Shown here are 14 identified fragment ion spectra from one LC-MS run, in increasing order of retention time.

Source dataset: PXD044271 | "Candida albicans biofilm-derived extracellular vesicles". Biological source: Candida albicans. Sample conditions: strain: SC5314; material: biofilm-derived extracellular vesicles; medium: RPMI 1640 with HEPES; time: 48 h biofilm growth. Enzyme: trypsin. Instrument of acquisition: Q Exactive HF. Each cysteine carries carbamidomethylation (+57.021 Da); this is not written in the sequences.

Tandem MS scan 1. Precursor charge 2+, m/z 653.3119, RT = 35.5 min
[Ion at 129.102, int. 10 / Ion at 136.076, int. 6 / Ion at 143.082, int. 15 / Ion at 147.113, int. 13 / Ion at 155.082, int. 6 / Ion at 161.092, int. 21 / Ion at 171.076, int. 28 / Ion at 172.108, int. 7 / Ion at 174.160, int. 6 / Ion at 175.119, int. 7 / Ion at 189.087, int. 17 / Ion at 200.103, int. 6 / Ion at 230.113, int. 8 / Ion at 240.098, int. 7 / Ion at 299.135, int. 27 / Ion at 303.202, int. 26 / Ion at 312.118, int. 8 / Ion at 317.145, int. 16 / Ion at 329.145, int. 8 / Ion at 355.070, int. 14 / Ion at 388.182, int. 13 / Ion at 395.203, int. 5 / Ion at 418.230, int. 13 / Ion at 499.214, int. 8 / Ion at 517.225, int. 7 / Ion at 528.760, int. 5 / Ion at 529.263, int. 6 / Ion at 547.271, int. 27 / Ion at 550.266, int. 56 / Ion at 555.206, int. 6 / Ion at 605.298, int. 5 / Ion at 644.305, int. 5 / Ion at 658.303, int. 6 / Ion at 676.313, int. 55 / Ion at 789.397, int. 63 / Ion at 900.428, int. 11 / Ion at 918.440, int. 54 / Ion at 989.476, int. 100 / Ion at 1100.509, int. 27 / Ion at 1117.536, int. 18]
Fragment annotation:
- 147.113: y(1) +K
- 303.202: y(3) +GV
- 418.230: y(4) +D
- 547.271: y(5) +E
- 676.313: y(6) +E
- 789.397: y(7) +I
- 395.203: y(7) 2+
- 918.440: y(8) +E
- 989.476: y(9) +A
- 1117.536: y(10) +Q
- 189.087: b(2) +ST
- 317.145: b(3) +Q
- 388.182: b(4) +A
- 517.225: b(5) +E
- 129.102: y(1)-H2O
- 529.263: y(5)-H2O
- 658.303: y(6)-H2O
- 900.428: y(8)-H2O
- 1100.509: y(10)-NH3
- 550.266: y(10)-H2O 2+
- 171.076: b(2)-H2O
- 299.135: b(3)-H2O
- 499.214: b(5)-H2O
- 161.092: a(2)
- 644.305: precursor-H2O 2+
- 172.108: internal QA-CO
- 200.103: internal QA
- 230.113: internal TQ
- 329.145: internal QAE
Top hit: STQAEIEEDGVK
Estimated confidence: 99%
Close rivals: none
Cleavages seen: 9 of 11
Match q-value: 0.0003

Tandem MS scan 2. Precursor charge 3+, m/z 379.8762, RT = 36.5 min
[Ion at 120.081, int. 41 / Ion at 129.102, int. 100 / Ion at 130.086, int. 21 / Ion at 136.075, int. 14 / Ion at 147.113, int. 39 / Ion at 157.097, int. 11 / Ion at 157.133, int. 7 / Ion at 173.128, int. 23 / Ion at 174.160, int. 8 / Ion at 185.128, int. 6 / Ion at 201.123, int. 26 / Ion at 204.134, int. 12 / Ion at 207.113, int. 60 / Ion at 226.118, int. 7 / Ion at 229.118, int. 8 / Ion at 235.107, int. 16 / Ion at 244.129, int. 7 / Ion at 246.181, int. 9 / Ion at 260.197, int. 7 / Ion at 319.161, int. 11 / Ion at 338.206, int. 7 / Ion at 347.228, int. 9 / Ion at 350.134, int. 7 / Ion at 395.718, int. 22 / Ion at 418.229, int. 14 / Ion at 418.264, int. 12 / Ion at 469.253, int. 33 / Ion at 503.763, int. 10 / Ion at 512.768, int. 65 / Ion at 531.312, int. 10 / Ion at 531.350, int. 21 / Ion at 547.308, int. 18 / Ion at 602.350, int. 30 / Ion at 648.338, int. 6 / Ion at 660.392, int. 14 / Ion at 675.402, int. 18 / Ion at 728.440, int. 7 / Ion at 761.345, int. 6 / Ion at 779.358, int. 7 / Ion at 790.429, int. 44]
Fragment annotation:
- 147.113: y(1) +K
- 246.181: y(2) +V
- 347.228: y(3) +T
- 418.264: y(4) +A
- 547.308: y(5) +E
- 675.402: y(6) +K
- 338.206: y(6) 2+
- 790.429: y(7) +D
- 395.718: y(7) 2+
- 469.253: y(8) 2+ +F
- 512.768: y(9) 2+ +S
- 201.123: b(2) +LS
- 129.102: y(1)-H2O
- 130.086: y(1)-NH3
- 503.763: y(9)-H2O 2+
- 173.128: a(2)
- 207.113: internal SF-CO
- 235.107: internal SF
- 244.129: internal DK
- 350.134: internal SFD
- 120.081: Imm-F
Top hit: LSFDKEATVK
Estimated confidence: 99%
Close rivals: none
Cleavages seen: 9 of 9
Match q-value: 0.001

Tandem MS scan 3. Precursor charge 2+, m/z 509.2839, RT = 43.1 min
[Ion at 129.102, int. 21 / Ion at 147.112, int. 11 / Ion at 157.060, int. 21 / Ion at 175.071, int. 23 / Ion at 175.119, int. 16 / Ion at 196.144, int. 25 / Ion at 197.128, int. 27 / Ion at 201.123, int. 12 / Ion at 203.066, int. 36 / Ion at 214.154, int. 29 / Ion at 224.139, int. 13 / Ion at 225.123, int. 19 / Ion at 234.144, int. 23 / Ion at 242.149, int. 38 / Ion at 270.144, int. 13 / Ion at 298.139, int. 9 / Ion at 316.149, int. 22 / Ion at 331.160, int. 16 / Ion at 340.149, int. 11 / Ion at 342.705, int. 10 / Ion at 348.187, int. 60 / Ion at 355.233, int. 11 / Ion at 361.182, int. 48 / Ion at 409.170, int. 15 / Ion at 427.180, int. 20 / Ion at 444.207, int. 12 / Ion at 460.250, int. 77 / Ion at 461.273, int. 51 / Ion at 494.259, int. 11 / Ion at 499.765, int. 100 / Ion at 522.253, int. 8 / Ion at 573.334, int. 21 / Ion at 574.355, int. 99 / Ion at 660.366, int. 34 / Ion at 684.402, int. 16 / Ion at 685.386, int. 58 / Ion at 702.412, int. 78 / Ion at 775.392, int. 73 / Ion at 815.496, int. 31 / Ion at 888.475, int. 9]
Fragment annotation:
- 147.112: y(1) +K
- 234.144: y(2) +S
- 348.187: y(3) +N
- 461.273: y(4) +I
- 574.355: y(5) +L
- 702.412: y(6) +Q
- 815.496: y(7) +I
- 203.066: b(2) +SD
- 316.149: b(3) +I
- 444.207: b(4) +Q
- 129.102: y(1)-H2O
- 331.160: y(3)-NH3
- 684.402: y(6)-H2O
- 685.386: y(6)-NH3
- 342.705: y(6)-H2O 2+
- 298.139: b(3)-H2O
- 427.180: b(4)-NH3
- 175.071: a(2)
- 355.233: internal IQL
Top hit: SDIQLINSK
Estimated confidence: 99%
Close rivals: none
Cleavages seen: 7 of 8
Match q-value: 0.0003
Another precursor seems to contribute: QLDSIVGER/2 at m/z 508.77, with y(1) 175.119, b(2) 242.149, y(3) 361.182, y(4) 460.250, y(5) 573.334, y(6) 660.366, y(7) 775.392, y(8) 888.475

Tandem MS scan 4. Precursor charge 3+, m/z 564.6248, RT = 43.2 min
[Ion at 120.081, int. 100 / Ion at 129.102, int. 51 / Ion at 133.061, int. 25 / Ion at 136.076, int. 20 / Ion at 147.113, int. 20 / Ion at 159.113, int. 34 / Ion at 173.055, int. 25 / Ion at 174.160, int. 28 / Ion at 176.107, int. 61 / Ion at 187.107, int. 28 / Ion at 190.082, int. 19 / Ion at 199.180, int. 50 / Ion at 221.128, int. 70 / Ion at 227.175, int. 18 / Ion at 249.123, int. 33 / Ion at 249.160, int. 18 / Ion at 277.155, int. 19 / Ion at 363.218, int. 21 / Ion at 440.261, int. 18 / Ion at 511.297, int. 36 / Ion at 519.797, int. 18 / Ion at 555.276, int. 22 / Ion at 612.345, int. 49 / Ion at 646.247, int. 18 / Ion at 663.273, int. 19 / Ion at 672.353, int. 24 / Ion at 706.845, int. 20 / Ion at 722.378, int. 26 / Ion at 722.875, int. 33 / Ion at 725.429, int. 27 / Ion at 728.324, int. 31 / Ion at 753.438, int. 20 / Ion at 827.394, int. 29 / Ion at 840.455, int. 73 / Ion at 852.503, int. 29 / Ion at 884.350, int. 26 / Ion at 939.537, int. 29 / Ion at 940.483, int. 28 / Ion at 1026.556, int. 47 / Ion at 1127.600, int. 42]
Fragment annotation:
- 147.113: y(1) +K
- 440.261: y(4) +HGV
- 511.297: y(5) +A
- 612.345: y(6) +T
- 725.429: y(7) +L
- 363.218: y(7) 2+
- 840.455: y(8) +D
- 1026.556: y(10) +SV
- 1127.600: y(11) +T
- 722.378: y(14) 2+ +TSQ
- 249.123: b(2) +FT
- 129.102: y(1)-H2O
- 221.128: a(2)
- 159.113: internal SV-CO
- 187.107: internal SV
- 120.081: Imm-F
- 722.875: y(14) 2+ iso1
Top hit: FTTSQTSVDLTAHGVK
Estimated confidence: 99%
Close rivals: none
Cleavages seen: 9 of 15
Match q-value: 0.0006

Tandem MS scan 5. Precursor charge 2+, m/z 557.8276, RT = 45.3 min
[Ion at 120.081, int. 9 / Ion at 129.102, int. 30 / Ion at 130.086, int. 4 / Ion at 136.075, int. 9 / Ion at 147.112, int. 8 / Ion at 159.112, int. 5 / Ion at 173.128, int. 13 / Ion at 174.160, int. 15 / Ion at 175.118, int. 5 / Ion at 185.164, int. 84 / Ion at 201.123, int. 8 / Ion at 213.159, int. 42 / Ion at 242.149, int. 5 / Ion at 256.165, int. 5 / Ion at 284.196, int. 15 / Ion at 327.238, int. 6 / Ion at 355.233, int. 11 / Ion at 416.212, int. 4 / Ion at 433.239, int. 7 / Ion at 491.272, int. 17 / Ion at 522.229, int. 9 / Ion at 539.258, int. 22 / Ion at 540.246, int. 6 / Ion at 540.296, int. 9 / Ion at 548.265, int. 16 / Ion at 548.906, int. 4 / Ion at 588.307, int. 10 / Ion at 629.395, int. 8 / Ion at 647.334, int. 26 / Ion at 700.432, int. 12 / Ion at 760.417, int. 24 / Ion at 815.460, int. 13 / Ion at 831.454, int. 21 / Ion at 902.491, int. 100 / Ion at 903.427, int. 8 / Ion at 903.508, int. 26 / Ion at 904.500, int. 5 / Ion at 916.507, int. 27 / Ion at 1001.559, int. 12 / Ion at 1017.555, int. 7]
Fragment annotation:
- 147.112: y(1) +K
- 433.239: y(4) +QAS
- 548.265: y(5) +D
- 647.334: y(6) +V
- 760.417: y(7) +L
- 831.454: y(8) +A
- 902.491: y(9) +A
- 1001.559: y(10) +V
- 213.159: b(2) +IV
- 284.196: b(3) +A
- 355.233: b(4) +A
- 129.102: y(1)-H2O
- 130.086: y(1)-NH3
- 416.212: y(4)-NH3
- 185.164: a(2)
- 327.238: a(4)
- 242.149: internal VAA
- 256.165: internal AAL
Top hit: IVAALVDQASK
Estimated confidence: 99%
Close rivals: none
Cleavages seen: 8 of 10
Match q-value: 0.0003

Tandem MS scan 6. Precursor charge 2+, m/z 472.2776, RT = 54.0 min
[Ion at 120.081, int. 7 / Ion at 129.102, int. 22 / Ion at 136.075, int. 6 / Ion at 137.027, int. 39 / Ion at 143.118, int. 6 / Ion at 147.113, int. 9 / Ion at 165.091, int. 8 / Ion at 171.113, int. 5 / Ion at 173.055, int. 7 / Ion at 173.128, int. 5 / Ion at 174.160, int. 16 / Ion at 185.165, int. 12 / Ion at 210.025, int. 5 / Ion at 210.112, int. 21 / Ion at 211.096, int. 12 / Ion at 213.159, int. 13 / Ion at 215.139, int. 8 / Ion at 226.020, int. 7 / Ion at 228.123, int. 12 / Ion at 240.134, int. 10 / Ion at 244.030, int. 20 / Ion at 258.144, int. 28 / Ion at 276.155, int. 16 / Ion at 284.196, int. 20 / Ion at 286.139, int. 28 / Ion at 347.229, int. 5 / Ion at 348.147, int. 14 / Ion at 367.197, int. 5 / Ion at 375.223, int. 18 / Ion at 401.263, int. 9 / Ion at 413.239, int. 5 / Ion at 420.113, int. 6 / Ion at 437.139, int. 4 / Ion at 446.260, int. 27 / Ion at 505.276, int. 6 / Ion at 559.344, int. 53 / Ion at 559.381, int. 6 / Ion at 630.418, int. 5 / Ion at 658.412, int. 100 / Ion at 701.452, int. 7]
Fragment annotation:
- 147.113: y(1) +K
- 276.155: y(2) +E
- 375.223: y(3) +V
- 446.260: y(4) +A
- 559.344: y(5) +L
- 658.412: y(6) +V
- 173.055: b(2) +DG
- 286.139: b(3) +I
- 129.102: y(1)-H2O
- 367.197: b(4)-H2O
- 258.144: a(3)
- 143.118: internal GI-CO
- 171.113: internal GI
- 185.165: internal IV-CO
- 213.159: internal IV
- 284.196: internal VLA
- 413.239: internal LAVE
Top hit: DGIVLAVEK
Estimated confidence: 99%
Close rivals: none
Cleavages seen: 7 of 8
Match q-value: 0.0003

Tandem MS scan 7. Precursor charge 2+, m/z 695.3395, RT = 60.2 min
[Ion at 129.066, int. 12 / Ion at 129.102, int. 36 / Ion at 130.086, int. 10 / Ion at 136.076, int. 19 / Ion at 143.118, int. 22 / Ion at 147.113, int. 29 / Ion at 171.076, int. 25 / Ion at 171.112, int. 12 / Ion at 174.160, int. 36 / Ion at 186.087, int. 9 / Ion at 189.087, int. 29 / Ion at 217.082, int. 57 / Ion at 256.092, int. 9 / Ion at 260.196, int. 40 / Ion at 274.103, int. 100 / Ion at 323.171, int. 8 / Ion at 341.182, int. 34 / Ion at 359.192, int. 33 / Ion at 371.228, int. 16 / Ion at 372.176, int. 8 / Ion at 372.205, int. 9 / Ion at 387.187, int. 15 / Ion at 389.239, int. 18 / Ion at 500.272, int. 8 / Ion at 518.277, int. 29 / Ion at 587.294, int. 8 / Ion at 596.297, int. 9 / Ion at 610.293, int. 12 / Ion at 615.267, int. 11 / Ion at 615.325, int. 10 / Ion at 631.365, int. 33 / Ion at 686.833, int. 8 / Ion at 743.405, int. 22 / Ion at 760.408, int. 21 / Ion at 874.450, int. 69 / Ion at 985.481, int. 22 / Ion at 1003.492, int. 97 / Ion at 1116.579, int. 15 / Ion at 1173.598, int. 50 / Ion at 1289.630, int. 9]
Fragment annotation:
- 147.113: y(1) +K
- 260.196: y(2) +L
- 389.239: y(3) +E
- 518.277: y(4) +E
- 631.365: y(5) +L
- 760.408: y(6) +E
- 874.450: y(7) +N
- 1003.492: y(8) +E
- 1116.579: y(9) +L
- 1173.598: y(10) +G
- 217.082: b(2) +TD
- 274.103: b(3) +G
- 387.187: b(4) +L
- 129.102: y(1)-H2O
- 130.086: y(1)-NH3
- 371.228: y(3)-H2O
- 500.272: y(4)-H2O
- 985.481: y(8)-H2O
- 256.092: b(3)-H2O
- 189.087: a(2)
- 359.192: a(4)
- 686.833: precursor-NH3 2+
- 143.118: internal GL-CO
- 171.112: internal GL
- 372.176: internal ELE
Top hit: TDGLENELEELK
Estimated confidence: 99%
Close rivals: none
Cleavages seen: 10 of 11
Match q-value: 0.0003

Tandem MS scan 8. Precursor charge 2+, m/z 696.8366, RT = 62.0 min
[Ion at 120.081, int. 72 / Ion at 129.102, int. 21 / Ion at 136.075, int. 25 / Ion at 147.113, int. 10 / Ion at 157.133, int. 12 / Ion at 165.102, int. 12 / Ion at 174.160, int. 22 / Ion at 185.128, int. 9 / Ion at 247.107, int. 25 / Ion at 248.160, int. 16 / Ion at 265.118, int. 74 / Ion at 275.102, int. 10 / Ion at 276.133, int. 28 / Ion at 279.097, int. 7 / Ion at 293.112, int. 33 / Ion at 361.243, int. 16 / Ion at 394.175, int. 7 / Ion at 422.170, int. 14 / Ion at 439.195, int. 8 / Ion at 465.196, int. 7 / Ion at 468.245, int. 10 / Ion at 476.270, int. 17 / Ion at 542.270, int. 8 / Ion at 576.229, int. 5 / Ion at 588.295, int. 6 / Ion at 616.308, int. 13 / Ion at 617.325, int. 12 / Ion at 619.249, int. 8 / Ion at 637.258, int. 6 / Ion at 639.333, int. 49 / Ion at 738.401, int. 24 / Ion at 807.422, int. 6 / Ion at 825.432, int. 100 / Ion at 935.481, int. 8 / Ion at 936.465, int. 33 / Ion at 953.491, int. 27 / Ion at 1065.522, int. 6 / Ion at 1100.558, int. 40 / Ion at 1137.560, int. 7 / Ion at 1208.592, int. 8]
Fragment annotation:
- 147.113: y(1) +K
- 248.160: y(2) +T
- 361.243: y(3) +L
- 476.270: y(4) +D
- 639.333: y(5) +Y
- 738.401: y(6) +V
- 825.432: y(7) +S
- 953.491: y(8) +Q
- 1100.558: y(9) +F
- 293.112: b(2) +EY
- 129.102: y(1)-H2O
- 807.422: y(7)-H2O
- 935.481: y(8)-H2O
- 936.465: y(8)-NH3
- 468.245: y(8)-H2O 2+
- 542.270: y(9)-NH3 2+
- 275.102: b(2)-H2O
- 422.170: b(3)-H2O
- 637.258: b(5)-H2O
- 265.118: a(2)
- 276.133: internal FQ
- 279.097: internal YD
- 439.195: internal YFQ
- 465.196: internal SVYD
- 120.081: Imm-F
- 136.075: Imm-Y
Top hit: EYFQSVYDLTK
Estimated confidence: 99%
Close rivals: none
Cleavages seen: 9 of 10
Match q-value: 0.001

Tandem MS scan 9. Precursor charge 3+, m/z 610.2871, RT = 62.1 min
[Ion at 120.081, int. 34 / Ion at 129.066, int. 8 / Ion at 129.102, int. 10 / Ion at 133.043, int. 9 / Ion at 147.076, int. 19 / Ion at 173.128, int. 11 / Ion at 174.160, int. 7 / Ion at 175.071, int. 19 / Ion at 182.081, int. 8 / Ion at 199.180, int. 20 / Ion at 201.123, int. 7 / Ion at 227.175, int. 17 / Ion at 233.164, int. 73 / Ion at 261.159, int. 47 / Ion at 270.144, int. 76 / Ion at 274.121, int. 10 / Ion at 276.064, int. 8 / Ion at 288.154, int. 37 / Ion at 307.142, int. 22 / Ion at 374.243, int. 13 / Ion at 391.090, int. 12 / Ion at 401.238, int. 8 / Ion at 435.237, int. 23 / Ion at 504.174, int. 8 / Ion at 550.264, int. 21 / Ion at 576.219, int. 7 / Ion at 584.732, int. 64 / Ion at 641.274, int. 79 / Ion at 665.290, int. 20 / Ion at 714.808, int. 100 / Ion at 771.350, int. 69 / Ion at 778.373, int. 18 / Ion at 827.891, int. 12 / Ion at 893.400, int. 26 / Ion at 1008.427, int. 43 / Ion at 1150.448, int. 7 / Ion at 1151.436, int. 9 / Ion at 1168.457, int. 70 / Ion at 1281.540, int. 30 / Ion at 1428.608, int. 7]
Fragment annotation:
- 307.142: y(2) +CK
- 435.237: y(3) +K
- 550.264: y(4) +D
- 665.290: y(5) +D
- 778.373: y(6) +L
- 893.400: y(7) +D
- 1008.427: y(8) +D
- 1168.457: y(9) +C
- 584.732: y(9) 2+
- 1281.540: y(10) +L
- 641.274: y(10) 2+
- 1428.608: y(11) +F
- 714.808: y(11) 2+
- 771.350: y(12) 2+ +L
- 827.891: y(13) 2+ +I
- 175.071: b(2) +SS
- 288.154: b(3) +I
- 401.238: b(4) +L
- 129.102: y(1)-H2O
- 1150.448: y(9)-H2O
- 1151.436: y(9)-NH3
- 576.219: y(9)-NH3 2+
- 270.144: b(3)-H2O
- 147.076: a(2)
- 173.128: internal SI-CO
- 199.180: internal IL-CO
- 201.123: internal SI
- 227.175: internal IL
- 233.164: internal LF-CO
- 261.159: internal LF
- 274.121: internal LC
- 276.064: internal CD
- 374.243: internal ILF
- 391.090: internal CDD
- 504.174: internal LCDD
- 120.081: Imm-F
- 133.043: Imm-C(cam)
Top hit: SSILFLCDDLDDKCK
Estimated confidence: 99%
Close rivals: none
Cleavages seen: 12 of 14
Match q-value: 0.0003

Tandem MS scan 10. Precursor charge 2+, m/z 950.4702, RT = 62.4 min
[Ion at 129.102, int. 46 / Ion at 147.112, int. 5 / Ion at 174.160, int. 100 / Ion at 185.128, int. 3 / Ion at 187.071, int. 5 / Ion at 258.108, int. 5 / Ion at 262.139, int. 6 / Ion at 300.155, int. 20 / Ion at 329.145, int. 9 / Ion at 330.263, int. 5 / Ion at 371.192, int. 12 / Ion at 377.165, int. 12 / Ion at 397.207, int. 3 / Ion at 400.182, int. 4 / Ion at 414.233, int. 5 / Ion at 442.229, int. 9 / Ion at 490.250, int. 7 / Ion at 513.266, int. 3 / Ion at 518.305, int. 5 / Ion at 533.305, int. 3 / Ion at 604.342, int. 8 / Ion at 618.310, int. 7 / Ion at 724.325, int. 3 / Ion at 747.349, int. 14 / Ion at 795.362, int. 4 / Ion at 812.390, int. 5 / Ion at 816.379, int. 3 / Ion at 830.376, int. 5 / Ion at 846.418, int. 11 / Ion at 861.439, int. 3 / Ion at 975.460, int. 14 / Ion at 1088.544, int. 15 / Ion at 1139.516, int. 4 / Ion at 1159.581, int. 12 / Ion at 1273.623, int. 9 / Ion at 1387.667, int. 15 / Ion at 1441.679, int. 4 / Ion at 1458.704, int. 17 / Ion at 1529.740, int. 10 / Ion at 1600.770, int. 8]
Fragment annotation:
- 147.112: y(1) +K
- 262.139: y(2) +D
- 377.165: y(3) +D
- 490.250: y(4) +I
- 618.310: y(5) +Q
- 747.349: y(6) +E
- 846.418: y(7) +V
- 975.460: y(8) +E
- 1088.544: y(9) +L
- 1159.581: y(10) +A
- 1273.623: y(11) +N
- 1387.667: y(12) +N
- 1458.704: y(13) +A
- 1529.740: y(14) +A
- 1600.770: y(15) +A
- 187.071: b(2) +DA
- 300.155: b(3) +I
- 371.192: b(4) +A
- 442.229: b(5) +A
- 513.266: b(6) +A
- 812.390: b(9) +NNA
- 129.102: y(1)-H2O
- 1441.679: y(13)-NH3
- 724.325: b(8)-NH3
- 795.362: b(9)-NH3
- 414.233: a(5)
- 185.128: internal AI
- 258.108: internal EQ
Top hit: DAIAAANNALEVEQIDDK
Estimated confidence: 99%
Close rivals: none
Cleavages seen: 16 of 17
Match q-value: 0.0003

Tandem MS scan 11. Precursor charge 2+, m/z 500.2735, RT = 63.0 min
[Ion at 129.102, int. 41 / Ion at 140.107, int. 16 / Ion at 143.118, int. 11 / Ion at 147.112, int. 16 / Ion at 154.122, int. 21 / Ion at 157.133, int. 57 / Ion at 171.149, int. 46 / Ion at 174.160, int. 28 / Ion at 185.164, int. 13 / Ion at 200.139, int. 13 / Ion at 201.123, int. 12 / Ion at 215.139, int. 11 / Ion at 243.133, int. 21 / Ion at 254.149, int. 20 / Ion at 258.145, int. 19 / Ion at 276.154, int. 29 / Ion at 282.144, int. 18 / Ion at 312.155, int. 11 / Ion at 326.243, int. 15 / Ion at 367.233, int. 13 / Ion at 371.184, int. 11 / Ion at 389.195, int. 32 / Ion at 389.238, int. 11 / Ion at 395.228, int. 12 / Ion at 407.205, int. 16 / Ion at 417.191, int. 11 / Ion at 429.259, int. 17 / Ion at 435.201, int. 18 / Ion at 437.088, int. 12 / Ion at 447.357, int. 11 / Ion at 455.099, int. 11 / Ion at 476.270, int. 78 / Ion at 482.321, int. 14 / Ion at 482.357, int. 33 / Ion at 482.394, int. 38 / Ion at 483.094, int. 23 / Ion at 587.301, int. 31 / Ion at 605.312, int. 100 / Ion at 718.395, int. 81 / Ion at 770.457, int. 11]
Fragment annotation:
- 147.112: y(1) +K
- 276.154: y(2) +E
- 389.238: y(3) +I
- 476.270: y(4) +S
- 605.312: y(5) +E
- 718.395: y(6) +L
- 282.144: b(3) +[-17.0265]-QAV
- 395.228: b(4) +L
- 129.102: y(1)-H2O
- 258.145: y(2)-H2O
- 587.301: y(5)-H2O
- 254.149: a(3)
- 367.233: a(4)
- 201.123: internal SI
- 215.139: internal LE-CO
- 243.133: internal LE
Top hit: [-17.0265]-QAVLESIEK
Estimated confidence: 99%
Close rivals: none
Cleavages seen: 6 of 8
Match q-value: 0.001

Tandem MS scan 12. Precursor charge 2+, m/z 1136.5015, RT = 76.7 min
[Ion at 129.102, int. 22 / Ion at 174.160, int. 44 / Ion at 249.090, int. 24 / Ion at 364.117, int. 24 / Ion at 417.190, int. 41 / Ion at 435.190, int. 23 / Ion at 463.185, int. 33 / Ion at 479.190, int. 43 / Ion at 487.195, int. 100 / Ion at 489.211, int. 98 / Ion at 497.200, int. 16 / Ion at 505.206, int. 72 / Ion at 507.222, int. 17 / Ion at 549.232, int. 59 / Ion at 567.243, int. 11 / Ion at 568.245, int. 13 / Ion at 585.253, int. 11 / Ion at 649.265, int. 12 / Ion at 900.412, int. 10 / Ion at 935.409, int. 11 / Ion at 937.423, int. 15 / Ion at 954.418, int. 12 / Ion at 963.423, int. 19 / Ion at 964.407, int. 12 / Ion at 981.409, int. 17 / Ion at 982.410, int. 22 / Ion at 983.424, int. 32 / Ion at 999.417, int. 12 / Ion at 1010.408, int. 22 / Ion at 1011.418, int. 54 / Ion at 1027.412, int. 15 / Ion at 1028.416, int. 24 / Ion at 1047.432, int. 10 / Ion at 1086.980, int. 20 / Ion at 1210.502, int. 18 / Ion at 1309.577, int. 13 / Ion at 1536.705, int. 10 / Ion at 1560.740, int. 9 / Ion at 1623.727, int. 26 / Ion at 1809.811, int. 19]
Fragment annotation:
- 900.412: y(7)
- 1210.502: y(9) +YM[+15.9949]
- 1309.577: y(10) +V
- 1536.705: y(13) +GGI
- 1623.727: y(14) +S
- 1809.811: y(15) +W
- 249.090: b(2) +M[+15.9949]T
- 364.117: b(3) +D
- 463.185: b(4) +V
- 649.265: b(5) +W
- 963.423: b(9)
- 129.102: y(1)-H2O
- 435.190: a(4)
Top hit: M[+15.9949]TDVWSGGIVYM[+15.9949]YFEEANK
Estimated confidence: 99%
Close rivals: none
Cleavages seen: 8 of 18
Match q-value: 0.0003

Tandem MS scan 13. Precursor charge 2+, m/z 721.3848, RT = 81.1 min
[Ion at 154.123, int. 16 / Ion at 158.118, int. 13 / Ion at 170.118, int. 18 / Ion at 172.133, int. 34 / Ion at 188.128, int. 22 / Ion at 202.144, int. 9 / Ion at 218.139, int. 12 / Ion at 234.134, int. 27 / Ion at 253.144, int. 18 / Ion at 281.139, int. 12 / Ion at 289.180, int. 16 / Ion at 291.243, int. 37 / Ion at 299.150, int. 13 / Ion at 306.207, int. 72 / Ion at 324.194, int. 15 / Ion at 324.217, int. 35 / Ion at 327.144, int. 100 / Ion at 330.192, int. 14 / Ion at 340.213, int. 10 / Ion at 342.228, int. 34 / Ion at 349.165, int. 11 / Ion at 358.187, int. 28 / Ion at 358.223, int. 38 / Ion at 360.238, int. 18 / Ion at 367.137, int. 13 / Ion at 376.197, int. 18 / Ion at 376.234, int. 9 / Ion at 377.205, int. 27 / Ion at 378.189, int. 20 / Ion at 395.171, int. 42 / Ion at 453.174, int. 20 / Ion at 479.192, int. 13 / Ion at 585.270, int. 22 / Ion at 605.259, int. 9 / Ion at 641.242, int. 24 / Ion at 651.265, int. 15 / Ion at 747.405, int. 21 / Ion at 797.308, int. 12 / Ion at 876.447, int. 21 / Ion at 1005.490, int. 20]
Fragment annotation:
- 747.405: y(7)
- 876.447: y(8) +E
- 1005.490: y(9) +E
- 324.194: b(3) +[-17.0265]-QVL
Top hit: [-17.0265]-QVLLEEGPEVFAK
Estimated confidence: 90%
Close rivals: none
Cleavages seen: 4 of 12
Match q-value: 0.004

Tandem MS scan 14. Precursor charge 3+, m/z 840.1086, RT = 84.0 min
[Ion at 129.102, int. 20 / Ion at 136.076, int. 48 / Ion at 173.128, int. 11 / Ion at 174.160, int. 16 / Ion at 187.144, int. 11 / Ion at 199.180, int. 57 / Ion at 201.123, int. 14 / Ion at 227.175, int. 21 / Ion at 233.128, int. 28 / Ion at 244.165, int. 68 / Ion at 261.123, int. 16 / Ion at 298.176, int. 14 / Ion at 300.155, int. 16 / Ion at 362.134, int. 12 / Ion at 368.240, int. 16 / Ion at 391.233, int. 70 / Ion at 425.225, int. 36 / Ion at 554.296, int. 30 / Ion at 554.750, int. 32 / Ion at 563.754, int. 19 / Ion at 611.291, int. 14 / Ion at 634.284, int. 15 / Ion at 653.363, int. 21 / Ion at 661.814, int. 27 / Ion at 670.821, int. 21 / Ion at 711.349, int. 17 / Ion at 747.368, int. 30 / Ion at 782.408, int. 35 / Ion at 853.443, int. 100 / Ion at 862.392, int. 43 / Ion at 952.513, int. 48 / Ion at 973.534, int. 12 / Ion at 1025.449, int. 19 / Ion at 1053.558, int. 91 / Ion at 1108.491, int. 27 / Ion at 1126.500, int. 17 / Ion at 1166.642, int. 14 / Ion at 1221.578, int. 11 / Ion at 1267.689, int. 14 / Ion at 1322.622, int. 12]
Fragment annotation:
- 244.165: y(2) +PK
- 391.233: y(3) +F
- 554.296: y(4) +Y
- 653.363: y(5) +V
- 782.408: y(6) +E
- 853.443: y(7) +A
- 952.513: y(8) +V
- 1053.558: y(9) +T
- 1166.642: y(10) +I
- 1267.689: y(11) +T
- 227.175: b(2) +LI
- 973.534: b(9)
- 129.102: y(1)-H2O
- 199.180: a(2)
- 173.128: internal TV-CO
- 201.123: internal TV
- 233.128: internal PY-CO
- 261.123: internal PY
- 300.155: internal VAE
- 634.284: internal PYTASN
- 136.076: Imm-Y
Top hit: LIPYTASNIDYTITVAEVYFPK
Estimated confidence: 99%
Close rivals: none
Cleavages seen: 12 of 21
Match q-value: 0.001